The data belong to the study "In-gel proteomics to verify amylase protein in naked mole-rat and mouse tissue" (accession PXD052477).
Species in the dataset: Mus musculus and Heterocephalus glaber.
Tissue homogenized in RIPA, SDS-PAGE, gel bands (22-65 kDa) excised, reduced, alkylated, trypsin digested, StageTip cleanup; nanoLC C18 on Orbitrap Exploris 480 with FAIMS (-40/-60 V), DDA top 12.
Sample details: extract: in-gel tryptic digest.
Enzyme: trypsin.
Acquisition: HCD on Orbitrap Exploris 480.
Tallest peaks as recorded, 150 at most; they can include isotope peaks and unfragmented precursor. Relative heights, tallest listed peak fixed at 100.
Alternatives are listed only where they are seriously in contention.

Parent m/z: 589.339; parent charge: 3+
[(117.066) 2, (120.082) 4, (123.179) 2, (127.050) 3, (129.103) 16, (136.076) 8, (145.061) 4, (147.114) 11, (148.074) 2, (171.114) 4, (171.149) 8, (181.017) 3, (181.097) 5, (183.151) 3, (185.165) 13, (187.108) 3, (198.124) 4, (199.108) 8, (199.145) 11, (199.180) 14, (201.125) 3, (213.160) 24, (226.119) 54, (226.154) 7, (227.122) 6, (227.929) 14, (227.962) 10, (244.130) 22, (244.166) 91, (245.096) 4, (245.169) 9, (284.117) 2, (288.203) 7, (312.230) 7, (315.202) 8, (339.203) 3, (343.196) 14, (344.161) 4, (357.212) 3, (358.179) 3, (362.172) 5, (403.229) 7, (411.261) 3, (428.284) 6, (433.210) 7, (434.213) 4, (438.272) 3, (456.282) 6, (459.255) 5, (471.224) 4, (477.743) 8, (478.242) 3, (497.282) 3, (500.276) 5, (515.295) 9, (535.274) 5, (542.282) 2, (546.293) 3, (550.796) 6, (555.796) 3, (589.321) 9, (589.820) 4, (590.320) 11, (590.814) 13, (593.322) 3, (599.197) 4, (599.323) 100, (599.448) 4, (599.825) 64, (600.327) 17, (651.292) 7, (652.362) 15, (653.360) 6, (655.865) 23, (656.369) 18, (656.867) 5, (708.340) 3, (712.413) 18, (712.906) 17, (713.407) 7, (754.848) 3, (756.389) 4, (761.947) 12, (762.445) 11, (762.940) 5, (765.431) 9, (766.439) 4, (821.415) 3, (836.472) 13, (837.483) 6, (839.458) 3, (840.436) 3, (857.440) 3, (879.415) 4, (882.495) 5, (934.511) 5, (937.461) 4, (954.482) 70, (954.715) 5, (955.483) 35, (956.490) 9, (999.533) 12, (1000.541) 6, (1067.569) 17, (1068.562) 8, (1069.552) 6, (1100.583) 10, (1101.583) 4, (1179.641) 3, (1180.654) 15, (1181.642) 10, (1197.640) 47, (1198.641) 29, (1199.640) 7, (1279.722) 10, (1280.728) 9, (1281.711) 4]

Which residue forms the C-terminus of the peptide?
That is lysine (K).

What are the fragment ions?
a2: 117.066
b2-H2O: 127.050
y1-H2O: 129.103
imm(Y): 136.076
b2: 145.061
y1: 147.114
int. PT-CO: 171.114
int. VV-CO: 171.149
int. PT-H2O: 181.097
int. VL-CO: 185.165
int. SV: 187.108
int. PT: 199.108
int. VV: 199.145
int. VL: 213.160
b3-H2O: 226.119
y2-H2O: 226.154
b3-H2O iso1: 227.122
b3: 244.130
y2: 244.166
y2 iso1: 245.169
int. VVL: 312.230
a4: 315.202
b4: 343.196
int. PTY-H2O: 344.161
int. PTY: 362.172
a5: 428.284
int. PTYA: 433.210
int. PTYA iso1: 434.213
b5-H2O: 438.272
b5: 456.282
y4-H2O: 497.282
y8^2: 500.276
y4: 515.295
y9-NH3^2: 542.282
int. PTYAL: 546.293
y9^2: 550.796
y10^2: 599.323
y10^2 iso1: 599.825
y10^2 iso2: 600.327
y5: 652.362
y5 iso1: 653.360
y11^2: 655.865
y11^2 iso1: 656.369
y11^2 iso2: 656.867
y12^2: 712.413
y13^2: 761.947
y13^2 iso1: 762.445
y13^2 iso2: 762.940
y6: 765.431
y6 iso1: 766.439
y7: 836.472
y8: 999.533
y8 iso1: 1000.541
y9: 1100.583
y9 iso1: 1101.583
y10-H2O: 1179.641
y10: 1197.640
y10 iso1: 1198.641
y10 iso2: 1199.640

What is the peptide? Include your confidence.
GSVVLIPTYALHRDPK
ID confidence: 0.99

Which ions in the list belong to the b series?
b2, b3, b4 and b5.

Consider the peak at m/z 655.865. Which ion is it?
At m/z 655.865 the ion is y11^2, which denotes the last 11 residues (IPTYALHRDPK), charge 2+.

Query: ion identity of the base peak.
You are looking at y10^2 at m/z 599.323, which corresponds to the last 10 residues (PTYALHRDPK), charge 2+.